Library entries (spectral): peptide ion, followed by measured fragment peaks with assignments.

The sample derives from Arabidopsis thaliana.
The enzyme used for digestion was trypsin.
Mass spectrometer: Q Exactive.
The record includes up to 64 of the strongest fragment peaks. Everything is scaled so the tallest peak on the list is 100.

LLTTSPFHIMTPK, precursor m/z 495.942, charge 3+
141.064	3	?
143.081	5	?
147.112	6	y1+
154.815	5	?
157.120	13	?
158.091	3	?
175.115	14	?
183.149	14	?
185.092	14	?
187.143	7	?
189.086	3	?
199.180	56	a2+
203.103	5	?
211.144	20	?
215.138	3	?
217.134	4	?
226.156	9	y2-H2O+
227.174	19	b2+
244.165	33	y2+
249.159	9	?
251.150	6	?
272.122	5	?
277.155	5	?
286.147	4	?
300.843	3	?
303.178	10	?
324.227	29	?
328.224	4	b3+
341.163	3	?
345.212	6	y3+
363.701	11	y6++
382.189	7	int PFH
390.205	21	?
452.323	10	?
459.297	7	?
476.753	5	y8-H2O++
482.159	4	?
487.292	20	?
504.251	62	?
520.268	4	y9-H2O++
529.278	32	y9++
537.411	12	?
548.375	6	?
558.263	12	?
565.407	30	?
575.288	79	?
587.844	5	?
589.341	6	y5+
600.376	10	?
612.295	5	?
629.306	18	?
630.321	8	y11++
646.324	100	?
649.390	5	?
700.473	14	?
711.447	11	?
728.470	58	?
759.409	31	?
794.268	5	?
841.549	16	?
879.446	7	?
922.474	6	?
970.522	25	y8+
1057.546	14	y9+
ID confidence: very high, 99%

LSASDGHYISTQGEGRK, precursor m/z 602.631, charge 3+
144.564	2	?
155.118	2	?
158.091	3	?
173.129	10	a2+
183.113	9	b2-H2O+
186.420	3	?
195.089	5	int GH
199.088	3	?
201.123	16	b2+
218.993	3	?
231.706	3	?
232.140	4	?
239.286	3	?
242.264	3	?
254.149	6	b3-H2O+
342.165	3	?
360.235	6	y3+
364.858	4	?
384.702	8	?
386.452	4	?
390.690	3	?
398.700	10	?
417.990	4	?
431.716	4	y8++
440.191	4	?
456.211	4	b5-H2O+
471.717	4	?
527.221	4	?
535.920	9	?
546.304	17	y5+
555.211	6	?
565.273	5	?
569.797	4	y10++
596.936	5	?
647.314	5	?
659.336	5	?
666.836	17	y12++
724.346	8	y13++
734.341	27	?
767.868	22	y14++
776.405	5	?
782.857	14	?
803.385	58	y15++
831.361	8	b8+
837.897	16	y16-H2O++
839.895	6	?
846.901	100	y16++
862.437	16	y8+
975.529	12	y9+
1010.485	15	?
1138.588	18	y10+
ID confidence: very high, 99%

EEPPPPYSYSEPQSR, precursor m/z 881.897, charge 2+
167.118	1	int PP-CO
175.118	1	y1+
195.112	3	int PP
213.106	1	?
227.103	1	int EP
233.128	1	?
241.081	1	b2-H2O+
259.091	3	b2+
338.133	2	b3-H2O+
453.194	1	b4+
487.261	6	y4+
560.275	1	?
576.315	1	?
607.278	3	y10++
655.802	46	y11++
660.864	2	?
704.328	33	y12++
743.852	1	y13-H2O++
752.855	100	y13++
866.398	1	y7+
953.431	4	y8+
981.951	3	?
1116.493	2	y9+
1213.548	11	y10+
1303.682	1	?
1310.599	24	y11+
1407.648	11	y12+
ID confidence: very high, 99%

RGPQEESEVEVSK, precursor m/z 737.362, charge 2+
145.266	3	?
147.113	15	y1+
159.683	4	?
203.933	4	?
216.136	13	y2-H2O+
223.139	4	?
229.118	6	int EV
234.146	51	y2+
248.497	5	?
281.664	4	?
333.215	24	y3+
462.258	11	y4+
506.736	12	b9++
571.264	14	b10++
607.938	6	?
608.084	8	?
697.328	14	b6+
728.355	41	parent-H2O++
913.400	54	b8+
1012.470	29	b9+
1113.532	13	?
1141.515	100	b10+
1212.584	11	a11+
1240.585	58	b11+
1327.611	20	b12+
1385.805	10	?
ID confidence: very high, 99%